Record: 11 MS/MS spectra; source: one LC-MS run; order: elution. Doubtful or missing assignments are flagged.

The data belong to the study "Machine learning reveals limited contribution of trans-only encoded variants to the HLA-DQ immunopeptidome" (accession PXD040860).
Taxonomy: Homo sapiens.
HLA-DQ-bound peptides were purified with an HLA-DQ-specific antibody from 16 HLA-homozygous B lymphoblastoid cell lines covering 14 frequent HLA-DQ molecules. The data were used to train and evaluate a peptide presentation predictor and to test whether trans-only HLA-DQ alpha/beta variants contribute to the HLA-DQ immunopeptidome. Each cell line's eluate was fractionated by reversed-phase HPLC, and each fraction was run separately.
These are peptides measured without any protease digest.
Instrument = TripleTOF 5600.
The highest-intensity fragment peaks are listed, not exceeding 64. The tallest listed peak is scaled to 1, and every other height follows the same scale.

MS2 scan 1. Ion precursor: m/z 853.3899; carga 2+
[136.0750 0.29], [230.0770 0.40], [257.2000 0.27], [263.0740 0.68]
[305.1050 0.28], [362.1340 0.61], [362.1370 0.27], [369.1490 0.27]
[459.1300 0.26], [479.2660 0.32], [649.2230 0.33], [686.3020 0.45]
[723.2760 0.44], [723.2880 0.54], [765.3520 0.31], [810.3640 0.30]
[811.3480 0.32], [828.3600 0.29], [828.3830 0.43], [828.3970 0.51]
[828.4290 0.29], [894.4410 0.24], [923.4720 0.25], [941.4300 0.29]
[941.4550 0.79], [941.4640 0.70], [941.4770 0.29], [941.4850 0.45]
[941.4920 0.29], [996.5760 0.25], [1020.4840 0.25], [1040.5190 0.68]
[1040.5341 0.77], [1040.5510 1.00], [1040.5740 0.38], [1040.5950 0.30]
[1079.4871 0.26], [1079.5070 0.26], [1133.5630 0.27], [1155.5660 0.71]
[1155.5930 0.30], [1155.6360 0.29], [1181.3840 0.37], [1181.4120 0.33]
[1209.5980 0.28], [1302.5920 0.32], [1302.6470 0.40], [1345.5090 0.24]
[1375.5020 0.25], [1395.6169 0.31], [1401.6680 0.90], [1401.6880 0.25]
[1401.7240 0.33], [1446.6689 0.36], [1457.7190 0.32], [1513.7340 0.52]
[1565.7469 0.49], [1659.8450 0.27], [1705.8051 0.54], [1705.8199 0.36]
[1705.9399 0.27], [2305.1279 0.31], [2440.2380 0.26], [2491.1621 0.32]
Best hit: GKDQQEAALVDM(ox)VNDG
ID confidence: fairly confident
Monoisotopic mass: 1704.7625 Da | Explained intensity: 24% | Bond coverage: 7 of 15
Assigned peaks: {"y3": 305.1050, "VDM(ox) internal": 362.1370, "y6-17": 649.2230, "b6": 686.3020, "b8-18": 810.3640, "b8-17": 811.3480, "b8": 828.3830, "b9-18": 923.4720, "b9": 941.4640, "b10": 1040.5341, "b11": 1155.5660, "b12": 1302.5920, "b13": 1401.6680}

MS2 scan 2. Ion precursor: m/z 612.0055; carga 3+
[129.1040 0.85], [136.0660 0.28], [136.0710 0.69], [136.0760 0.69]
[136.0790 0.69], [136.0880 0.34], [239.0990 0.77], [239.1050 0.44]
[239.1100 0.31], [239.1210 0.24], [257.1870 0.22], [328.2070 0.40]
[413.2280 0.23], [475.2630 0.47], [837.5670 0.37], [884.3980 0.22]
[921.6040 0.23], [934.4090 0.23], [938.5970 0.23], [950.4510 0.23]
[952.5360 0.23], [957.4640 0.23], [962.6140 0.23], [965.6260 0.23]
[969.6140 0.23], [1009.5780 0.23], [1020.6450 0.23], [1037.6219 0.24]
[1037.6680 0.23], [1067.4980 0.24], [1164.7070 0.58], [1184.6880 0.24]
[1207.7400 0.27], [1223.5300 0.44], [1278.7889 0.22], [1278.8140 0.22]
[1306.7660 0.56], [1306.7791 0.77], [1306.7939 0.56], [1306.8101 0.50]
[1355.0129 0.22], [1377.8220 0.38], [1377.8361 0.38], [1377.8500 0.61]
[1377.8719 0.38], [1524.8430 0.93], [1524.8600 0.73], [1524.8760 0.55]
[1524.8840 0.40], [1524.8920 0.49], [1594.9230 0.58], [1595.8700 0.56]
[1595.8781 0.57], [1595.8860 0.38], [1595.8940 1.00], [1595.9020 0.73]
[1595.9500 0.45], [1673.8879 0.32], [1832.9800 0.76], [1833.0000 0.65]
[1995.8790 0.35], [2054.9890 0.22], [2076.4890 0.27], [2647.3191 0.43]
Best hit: KILRVINEPTAAAM(ox)AYG
ID confidence: fairly confident
Monoisotopic mass: 1832.9819 Da | Explained intensity: 19% | Bond coverage: 6 of 16
Assigned peaks: {"imm. Y": 136.0760, "y2": 239.1050, "b7": 837.5670, "b10": 1164.7070, "a12": 1278.7889, "b12": 1306.7791, "b13": 1377.8220, "b14": 1524.8600, "b15": 1595.8940}

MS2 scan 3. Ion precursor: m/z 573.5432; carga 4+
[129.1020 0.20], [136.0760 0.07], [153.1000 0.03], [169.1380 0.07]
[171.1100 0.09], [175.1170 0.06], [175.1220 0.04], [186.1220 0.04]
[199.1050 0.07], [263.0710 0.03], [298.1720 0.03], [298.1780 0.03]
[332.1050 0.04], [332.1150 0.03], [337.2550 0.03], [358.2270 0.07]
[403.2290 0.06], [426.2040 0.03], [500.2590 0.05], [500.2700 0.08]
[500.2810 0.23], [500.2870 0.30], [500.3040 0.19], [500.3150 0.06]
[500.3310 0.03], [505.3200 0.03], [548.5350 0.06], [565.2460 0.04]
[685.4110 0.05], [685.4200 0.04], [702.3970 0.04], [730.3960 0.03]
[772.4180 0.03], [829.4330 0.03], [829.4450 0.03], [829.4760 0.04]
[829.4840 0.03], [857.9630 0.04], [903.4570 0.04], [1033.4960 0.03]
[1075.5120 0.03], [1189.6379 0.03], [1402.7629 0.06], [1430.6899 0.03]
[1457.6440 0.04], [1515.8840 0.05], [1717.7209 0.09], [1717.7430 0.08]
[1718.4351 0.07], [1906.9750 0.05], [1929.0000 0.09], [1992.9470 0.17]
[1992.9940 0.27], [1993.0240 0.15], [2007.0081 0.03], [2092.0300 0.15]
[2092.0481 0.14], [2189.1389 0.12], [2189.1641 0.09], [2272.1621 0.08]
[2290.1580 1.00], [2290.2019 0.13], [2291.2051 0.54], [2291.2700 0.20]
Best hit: TPVSEDM(ox)LGRVFNGSGKPIDR
ID confidence: fairly confident
Monoisotopic mass: 2290.1376 Da | Explained intensity: 13% | Bond coverage: 11 of 20
Assigned peaks: {"a2": 171.1100, "y1": 175.1170, "b2": 199.1050, "b3": 298.1780, "y3": 403.2290, "y4": 500.2810, "y6": 685.4110, "y7": 772.4180, "y8": 829.4450, "y11": 1189.6379, "y13": 1402.7629, "y17": 1906.9750}

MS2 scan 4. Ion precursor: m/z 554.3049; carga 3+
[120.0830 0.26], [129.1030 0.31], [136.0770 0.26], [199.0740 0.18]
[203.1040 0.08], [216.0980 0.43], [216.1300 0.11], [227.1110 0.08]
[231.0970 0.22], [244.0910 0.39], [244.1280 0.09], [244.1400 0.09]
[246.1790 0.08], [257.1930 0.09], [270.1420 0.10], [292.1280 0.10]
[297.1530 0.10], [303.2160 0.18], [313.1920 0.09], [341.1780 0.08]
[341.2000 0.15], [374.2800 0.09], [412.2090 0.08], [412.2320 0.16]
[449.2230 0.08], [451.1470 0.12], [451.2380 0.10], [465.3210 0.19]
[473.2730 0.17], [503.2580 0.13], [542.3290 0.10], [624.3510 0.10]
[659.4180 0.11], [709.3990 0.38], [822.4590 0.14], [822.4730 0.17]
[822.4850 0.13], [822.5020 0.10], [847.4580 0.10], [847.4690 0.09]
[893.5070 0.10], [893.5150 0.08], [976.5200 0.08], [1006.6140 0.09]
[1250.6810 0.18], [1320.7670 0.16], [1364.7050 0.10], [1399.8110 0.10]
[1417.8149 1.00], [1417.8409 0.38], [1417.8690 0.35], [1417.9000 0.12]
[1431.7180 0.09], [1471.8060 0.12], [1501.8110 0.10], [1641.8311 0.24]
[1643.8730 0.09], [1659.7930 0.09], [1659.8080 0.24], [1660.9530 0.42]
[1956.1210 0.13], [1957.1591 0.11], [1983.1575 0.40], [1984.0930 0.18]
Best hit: NEPTAAAIAYGLDKKV
ID confidence: fairly confident
Monoisotopic mass: 1659.8832 Da | Explained intensity: 33% | Bond coverage: 7 of 15
Assigned peaks: {"imm. Y": 136.0770, "a2": 216.0980, "b2": 244.0910, "TAA internal": 244.1280, "y2": 246.1790, "AYG internal": 292.1280, "y3": 374.2800, "y14^3": 473.2730, "y6": 659.4180, "y14^2": 709.3990, "y7": 822.4730, "y8": 893.5070, "y13": 1320.7670, "y14-18": 1399.8110, "y14": 1417.8149}

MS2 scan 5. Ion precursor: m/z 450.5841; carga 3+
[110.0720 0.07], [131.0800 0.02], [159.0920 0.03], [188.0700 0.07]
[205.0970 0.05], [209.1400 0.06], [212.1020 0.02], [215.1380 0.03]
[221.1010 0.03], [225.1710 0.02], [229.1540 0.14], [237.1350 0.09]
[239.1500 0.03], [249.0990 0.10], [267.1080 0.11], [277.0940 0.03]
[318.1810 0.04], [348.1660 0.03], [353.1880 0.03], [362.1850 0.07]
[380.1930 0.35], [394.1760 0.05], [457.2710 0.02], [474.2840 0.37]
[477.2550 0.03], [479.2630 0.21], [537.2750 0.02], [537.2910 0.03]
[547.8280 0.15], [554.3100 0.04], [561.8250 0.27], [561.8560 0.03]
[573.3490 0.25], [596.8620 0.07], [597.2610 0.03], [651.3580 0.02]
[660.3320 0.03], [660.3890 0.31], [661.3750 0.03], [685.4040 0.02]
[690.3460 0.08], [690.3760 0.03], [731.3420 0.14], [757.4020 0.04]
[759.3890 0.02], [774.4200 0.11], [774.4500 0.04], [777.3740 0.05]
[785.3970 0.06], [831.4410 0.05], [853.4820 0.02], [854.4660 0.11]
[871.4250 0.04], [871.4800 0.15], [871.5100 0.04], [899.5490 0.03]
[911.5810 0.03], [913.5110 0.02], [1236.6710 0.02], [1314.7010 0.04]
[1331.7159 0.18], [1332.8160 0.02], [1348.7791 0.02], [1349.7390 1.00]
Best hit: LEHVPNSVRLW
ID confidence: confident
Monoisotopic mass: 1348.7252 Da | Explained intensity: 66% | Bond coverage: 10 of 10
Assigned peaks: {"imm. H": 110.0720, "imm. W": 159.0920, "y1": 205.0970, "HV-28 internal": 209.1400, "PN internal": 212.1020, "a2": 215.1380, "HV internal": 237.1350, "EH-18 internal": 249.0990, "EH internal": 267.1080, "y2": 318.1810, "b3-18": 362.1850, "b3": 380.1930, "y3": 474.2840, "y8-17^2": 477.2550, "b4": 479.2630, "y9^2": 554.3100, "y4": 573.3490, "y5": 660.3890, "b6": 690.3460, "y6-17": 757.4020, "b7-18": 759.3890, "y6": 774.4200, "b7": 777.3740, "y7-18": 853.4820, "y7-17": 854.4660, "y7": 871.4800, "y10": 1236.6710, "parent": 1349.7390}

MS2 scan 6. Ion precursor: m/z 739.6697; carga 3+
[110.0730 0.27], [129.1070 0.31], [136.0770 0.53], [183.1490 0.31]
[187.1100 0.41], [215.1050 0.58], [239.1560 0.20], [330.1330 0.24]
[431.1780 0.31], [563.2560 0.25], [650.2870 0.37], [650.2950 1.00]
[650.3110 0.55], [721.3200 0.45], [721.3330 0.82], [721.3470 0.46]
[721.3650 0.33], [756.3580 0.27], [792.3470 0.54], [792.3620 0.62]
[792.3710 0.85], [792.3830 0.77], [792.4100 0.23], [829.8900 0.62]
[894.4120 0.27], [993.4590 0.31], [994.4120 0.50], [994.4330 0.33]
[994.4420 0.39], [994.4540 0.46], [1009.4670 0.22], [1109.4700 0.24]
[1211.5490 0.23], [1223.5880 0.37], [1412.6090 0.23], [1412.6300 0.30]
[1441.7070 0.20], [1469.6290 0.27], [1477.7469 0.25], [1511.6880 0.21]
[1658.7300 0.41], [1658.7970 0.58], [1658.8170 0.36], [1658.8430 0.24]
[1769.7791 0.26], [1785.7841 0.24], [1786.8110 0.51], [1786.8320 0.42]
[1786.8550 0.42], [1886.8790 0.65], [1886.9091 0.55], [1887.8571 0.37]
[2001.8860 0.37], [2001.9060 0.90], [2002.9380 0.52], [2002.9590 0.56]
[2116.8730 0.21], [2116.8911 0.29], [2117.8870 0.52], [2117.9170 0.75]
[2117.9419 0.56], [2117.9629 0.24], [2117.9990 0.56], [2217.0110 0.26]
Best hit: VDDTQFVRFDSDAASQRME
ID confidence: confident
Monoisotopic mass: 2215.9804 Da | Explained intensity: 35% | Bond coverage: 13 of 18
Assigned peaks: {"a2": 187.1100, "b2": 215.1050, "b3": 330.1330, "b4": 431.1780, "y4": 563.2560, "y5": 650.2950, "y6": 721.3330, "y13^2": 756.3580, "y7": 792.3710, "y14^2": 829.8900, "y9": 994.4330, "y10": 1109.4700, "b10": 1223.5880, "y12": 1412.6300, "y13": 1511.6880, "y14": 1658.7300, "y15-17": 1769.7791, "y15": 1786.8110, "y16": 1887.8571, "y18": 2117.9170, "parent": 2217.0110}

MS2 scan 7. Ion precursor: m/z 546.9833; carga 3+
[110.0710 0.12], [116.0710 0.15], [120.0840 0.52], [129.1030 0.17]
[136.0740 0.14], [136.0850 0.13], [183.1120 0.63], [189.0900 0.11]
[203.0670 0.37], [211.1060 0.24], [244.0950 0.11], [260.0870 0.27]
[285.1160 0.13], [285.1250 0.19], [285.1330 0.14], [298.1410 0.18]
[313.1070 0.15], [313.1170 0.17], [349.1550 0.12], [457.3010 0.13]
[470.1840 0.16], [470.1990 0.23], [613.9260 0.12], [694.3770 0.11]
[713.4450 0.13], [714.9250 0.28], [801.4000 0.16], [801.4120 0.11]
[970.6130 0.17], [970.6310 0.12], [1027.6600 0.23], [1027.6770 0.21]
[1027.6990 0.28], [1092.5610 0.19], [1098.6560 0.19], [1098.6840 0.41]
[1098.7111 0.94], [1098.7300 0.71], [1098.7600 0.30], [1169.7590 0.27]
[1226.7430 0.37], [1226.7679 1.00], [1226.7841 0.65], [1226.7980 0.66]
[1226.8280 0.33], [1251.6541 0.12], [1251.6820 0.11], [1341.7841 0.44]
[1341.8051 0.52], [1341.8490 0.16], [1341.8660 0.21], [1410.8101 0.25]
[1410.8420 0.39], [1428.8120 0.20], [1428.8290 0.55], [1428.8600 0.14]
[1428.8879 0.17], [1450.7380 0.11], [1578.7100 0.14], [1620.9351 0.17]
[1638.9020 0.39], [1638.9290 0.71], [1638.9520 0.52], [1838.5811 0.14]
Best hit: (pyro)-QVSDGAAAILLARRSK
ID confidence: fairly confident
Monoisotopic mass: 1637.9213 Da | Explained intensity: 37% | Bond coverage: 6 of 15
Assigned peaks: {"y1-18": 129.1030, "a2": 183.1120, "b2": 211.1060, "DGA internal": 244.0950, "SDG internal": 260.0870, "b3": 298.1410, "b5": 470.1840, "y6-17": 713.4450, "y14^2": 714.9250, "y9": 1027.6770, "y10": 1098.7111, "y11": 1169.7590, "y12": 1226.7679, "y13": 1341.8051, "y14-18": 1410.8101, "y14": 1428.8290, "parent": 1638.9290}

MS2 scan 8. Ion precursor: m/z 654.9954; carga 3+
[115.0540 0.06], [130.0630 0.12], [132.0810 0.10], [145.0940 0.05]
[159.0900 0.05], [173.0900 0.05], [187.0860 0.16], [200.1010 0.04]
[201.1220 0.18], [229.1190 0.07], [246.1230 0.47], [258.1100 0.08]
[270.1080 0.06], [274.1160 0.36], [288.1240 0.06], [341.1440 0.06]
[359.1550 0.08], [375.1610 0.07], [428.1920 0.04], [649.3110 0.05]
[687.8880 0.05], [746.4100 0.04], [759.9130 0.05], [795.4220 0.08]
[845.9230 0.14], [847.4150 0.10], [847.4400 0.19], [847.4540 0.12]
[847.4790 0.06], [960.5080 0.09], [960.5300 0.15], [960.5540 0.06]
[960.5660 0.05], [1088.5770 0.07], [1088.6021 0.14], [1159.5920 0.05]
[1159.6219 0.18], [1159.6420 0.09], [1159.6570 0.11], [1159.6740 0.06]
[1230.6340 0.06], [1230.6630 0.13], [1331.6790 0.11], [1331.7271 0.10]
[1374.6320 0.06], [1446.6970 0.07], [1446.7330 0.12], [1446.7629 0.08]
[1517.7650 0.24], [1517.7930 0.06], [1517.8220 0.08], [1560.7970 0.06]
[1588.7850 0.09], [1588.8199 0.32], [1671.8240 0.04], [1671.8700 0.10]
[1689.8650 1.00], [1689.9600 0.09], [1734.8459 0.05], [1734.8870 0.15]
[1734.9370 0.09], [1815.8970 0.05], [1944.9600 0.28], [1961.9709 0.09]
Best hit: SWTAADTAAQITQRKWE
ID confidence: confident
Monoisotopic mass: 1961.9595 Da | Explained intensity: 51% | Bond coverage: 11 of 16
Assigned peaks: {"imm. W": 159.0900, "TA internal": 173.0900, "AQ internal": 200.1010, "a2": 246.1230, "AAD internal": 258.1100, "b2": 274.1160, "TAAD internal": 359.1550, "b3": 375.1610, "b4-18": 428.1920, "parent-17^3": 649.3110, "y6": 847.4400, "y7": 960.5300, "y8": 1088.5770, "y9": 1159.6219, "y10": 1230.6630, "y11": 1331.7271, "y12": 1446.7330, "y13": 1517.7650, "y14": 1588.8199, "y15-18": 1671.8240, "y15": 1689.8650, "b16": 1815.8970}

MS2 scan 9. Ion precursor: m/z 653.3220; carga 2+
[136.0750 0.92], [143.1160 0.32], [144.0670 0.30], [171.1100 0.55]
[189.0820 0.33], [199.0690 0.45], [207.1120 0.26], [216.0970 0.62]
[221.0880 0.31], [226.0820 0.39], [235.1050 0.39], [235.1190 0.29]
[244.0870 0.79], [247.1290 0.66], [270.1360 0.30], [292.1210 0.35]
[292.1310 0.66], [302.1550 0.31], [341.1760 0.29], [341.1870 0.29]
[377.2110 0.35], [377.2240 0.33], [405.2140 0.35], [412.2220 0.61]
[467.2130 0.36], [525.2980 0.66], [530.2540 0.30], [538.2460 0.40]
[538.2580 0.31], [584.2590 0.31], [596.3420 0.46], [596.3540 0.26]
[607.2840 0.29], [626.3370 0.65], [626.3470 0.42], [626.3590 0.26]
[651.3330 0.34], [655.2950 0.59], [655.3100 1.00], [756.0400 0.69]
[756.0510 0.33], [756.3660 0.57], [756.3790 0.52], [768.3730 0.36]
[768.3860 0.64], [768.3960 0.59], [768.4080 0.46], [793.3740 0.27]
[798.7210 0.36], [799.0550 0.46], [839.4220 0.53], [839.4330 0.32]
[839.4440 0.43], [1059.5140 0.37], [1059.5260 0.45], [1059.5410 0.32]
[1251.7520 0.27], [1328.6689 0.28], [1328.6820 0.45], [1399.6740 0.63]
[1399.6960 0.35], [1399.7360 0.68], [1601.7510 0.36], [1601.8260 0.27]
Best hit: NEPTAAAIAYGLD
ID confidence: leaning
Other candidates: NEPTAAALAYGLD (doubtful)
These differ only by I and L, which have the same mass.
Assigned peaks (top candidate): {"imm. Y": 136.0750, "a2": 216.0970, "b2-18": 226.0820, "y2": 247.1290, "AYG internal": 292.1310, "IAYG internal": 405.2140, "y4": 467.2130, "PTAAAI internal": 525.2980, "y5": 538.2460, "b6": 584.2590, "y6": 651.3330, "b7": 655.3100, "b8": 768.3860, "b9": 839.4220, "b11": 1059.5140}

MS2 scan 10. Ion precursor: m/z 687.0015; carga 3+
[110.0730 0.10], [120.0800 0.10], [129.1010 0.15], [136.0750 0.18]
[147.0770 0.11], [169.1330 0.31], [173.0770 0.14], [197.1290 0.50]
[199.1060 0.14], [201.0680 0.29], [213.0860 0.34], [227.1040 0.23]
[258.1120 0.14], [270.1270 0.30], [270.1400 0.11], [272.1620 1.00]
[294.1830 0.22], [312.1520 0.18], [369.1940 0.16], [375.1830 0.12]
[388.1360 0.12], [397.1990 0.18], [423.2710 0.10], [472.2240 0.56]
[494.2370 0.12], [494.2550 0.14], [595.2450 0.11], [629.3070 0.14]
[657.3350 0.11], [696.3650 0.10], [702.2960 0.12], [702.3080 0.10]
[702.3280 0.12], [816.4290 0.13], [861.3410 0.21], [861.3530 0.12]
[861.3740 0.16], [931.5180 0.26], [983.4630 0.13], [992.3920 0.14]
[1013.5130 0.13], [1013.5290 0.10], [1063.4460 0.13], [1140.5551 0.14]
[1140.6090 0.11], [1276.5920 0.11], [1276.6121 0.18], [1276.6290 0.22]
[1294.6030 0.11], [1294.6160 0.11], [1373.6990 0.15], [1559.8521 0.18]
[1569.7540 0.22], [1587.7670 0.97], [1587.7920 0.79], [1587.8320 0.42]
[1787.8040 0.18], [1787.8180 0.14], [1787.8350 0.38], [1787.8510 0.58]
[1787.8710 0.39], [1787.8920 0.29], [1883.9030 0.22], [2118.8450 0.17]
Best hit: VPDPEFSGKSYSPPVPCPVG
ID confidence: fairly confident
Monoisotopic mass: 2057.9768 Da | Explained intensity: 34% | Bond coverage: 5 of 19
Assigned peaks: {"imm. F": 120.0800, "imm. Y": 136.0750, "a2": 169.1330, "b2": 197.1290, "y3": 272.1620, "PPV internal": 294.1830, "b3": 312.1520, "y5": 472.2240, "b19-18^2": 983.4630, "b12-18": 1276.5920, "b12": 1294.6030, "b15-18": 1569.7540, "b15": 1587.7670, "b17": 1787.8350}

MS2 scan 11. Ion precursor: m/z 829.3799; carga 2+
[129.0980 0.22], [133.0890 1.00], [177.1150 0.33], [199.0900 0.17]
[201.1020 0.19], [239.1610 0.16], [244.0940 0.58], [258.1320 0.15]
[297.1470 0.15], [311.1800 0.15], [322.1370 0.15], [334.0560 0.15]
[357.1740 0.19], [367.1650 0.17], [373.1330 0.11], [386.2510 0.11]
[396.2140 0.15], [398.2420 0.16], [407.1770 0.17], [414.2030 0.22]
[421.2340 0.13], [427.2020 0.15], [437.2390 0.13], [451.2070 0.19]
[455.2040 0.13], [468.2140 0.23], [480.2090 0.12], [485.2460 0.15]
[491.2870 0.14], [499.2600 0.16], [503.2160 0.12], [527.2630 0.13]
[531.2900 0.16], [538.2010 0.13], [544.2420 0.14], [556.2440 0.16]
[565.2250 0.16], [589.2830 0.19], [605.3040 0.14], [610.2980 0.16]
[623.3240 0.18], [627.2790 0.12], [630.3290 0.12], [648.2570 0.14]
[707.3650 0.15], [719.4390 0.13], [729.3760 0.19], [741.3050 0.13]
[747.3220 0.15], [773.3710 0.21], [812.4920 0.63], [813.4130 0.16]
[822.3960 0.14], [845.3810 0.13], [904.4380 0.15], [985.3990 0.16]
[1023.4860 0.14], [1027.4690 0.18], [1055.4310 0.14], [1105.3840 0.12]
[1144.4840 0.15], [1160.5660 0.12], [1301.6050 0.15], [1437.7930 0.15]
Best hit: unidentified